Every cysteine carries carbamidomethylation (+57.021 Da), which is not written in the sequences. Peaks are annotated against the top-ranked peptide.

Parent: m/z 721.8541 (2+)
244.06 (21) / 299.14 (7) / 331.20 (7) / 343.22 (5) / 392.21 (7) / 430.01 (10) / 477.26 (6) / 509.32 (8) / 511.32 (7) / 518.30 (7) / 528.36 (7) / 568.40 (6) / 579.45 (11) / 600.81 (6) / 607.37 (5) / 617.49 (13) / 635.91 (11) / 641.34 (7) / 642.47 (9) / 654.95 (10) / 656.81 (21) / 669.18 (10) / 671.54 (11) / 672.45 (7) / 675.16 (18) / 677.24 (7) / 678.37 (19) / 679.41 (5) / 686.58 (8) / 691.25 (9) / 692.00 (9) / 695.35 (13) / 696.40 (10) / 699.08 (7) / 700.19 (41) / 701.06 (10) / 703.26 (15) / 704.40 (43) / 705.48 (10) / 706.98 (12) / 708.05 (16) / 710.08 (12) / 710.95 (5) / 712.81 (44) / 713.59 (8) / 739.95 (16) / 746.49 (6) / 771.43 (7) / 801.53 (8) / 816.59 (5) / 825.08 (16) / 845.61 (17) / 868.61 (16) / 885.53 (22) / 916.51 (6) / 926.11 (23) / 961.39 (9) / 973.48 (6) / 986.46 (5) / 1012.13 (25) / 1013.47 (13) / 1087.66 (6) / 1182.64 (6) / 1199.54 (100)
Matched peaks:
| m/z | ion |
|---|---|
| 244.06 | y2 |
| 343.22 | y3 |
| 528.36 | y5 |
| 642.47 | y6 |
| 771.43 | y7 |
| 885.53 | y8 |
| 1013.47 | y9 |
| 656.81 | y11++ |
| 430.01 | b3 |
| 801.53 | b6 |
| 986.46 | b8 |
| 1199.54 | b10 |
| 511.32 | y5-NH3 |
| 299.14 | b2-H2O |
| 1182.64 | b10-NH3 |
| 712.81 | precursor-H2O++ |
Proposed peptide: [Carbamyl]-SWLQNENANVPK
Confidence: very likely, 85%
Lower-ranked matches: n/a
Modifications: carbamylation on the N-terminus | Molecular formula: C62H95N19O21 | Calculated monoisotopic mass: 1441.6950 Da | Explained intensity: 34% | Species: Bacillus subtilis | Precursor neutral mass: 1441.694 Da | Order taken from the database: W2-L3, P11-K12

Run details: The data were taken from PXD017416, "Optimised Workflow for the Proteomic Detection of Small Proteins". Biological source: Bacillus subtilis subsp. subtilis str. 168. Experimental condition: strain: 168 trp+; material: cells; extract: Lys-C digest; method: LTQ Orbitrap Elite, CID. The data were collected using CID fragmentation. Fragment tolerance: 0.5 m/z.